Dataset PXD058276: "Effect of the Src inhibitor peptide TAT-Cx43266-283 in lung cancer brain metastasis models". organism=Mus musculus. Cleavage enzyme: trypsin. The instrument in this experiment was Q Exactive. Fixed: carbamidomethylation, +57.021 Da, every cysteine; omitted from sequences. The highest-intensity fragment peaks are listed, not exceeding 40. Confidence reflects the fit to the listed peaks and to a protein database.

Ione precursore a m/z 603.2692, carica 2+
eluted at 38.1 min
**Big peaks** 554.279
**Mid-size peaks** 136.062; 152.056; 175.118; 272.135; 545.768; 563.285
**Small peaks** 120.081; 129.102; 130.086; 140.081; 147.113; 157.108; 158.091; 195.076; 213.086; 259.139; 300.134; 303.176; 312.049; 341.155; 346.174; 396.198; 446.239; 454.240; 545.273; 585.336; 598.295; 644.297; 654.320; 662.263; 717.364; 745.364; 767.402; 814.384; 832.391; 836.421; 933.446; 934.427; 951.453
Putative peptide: RDS(ph)LGSFSTR
Confidence: very strong, 99%
Calculated monoisotopic mass: 1204.5238 Da; Mass error: +0.1 ppm; Intensity explained: 60%; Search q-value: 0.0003; Species: Mus musculus; Precursor neutral mass: 1204.524 Da
Peak identities:
| m/z | ion |
|---|---|
| 120.081 | immonium F |
| 157.108 | y1-H2O |
| 158.091 | y1-NH3 |
| 175.118 | y1 |
| 259.139 | y2-NH3 |
| 272.135 | b2 |
| 341.155 | b3-H3PO4 |
| 346.174 | y3-NH3 |
| 454.240 | b4-H3PO4 |
| 554.279 | parent-H3PO4++ |
| 598.295 | b6-H3PO4 |
| 654.320 | y6 |
| 745.364 | b7-H3PO4 |
| 767.402 | y7 |
| 832.391 | b8-H3PO4 |
| 836.421 | y8-H3PO4 |
| 933.446 | b9-H3PO4 |
| 951.453 | y9-H3PO4 |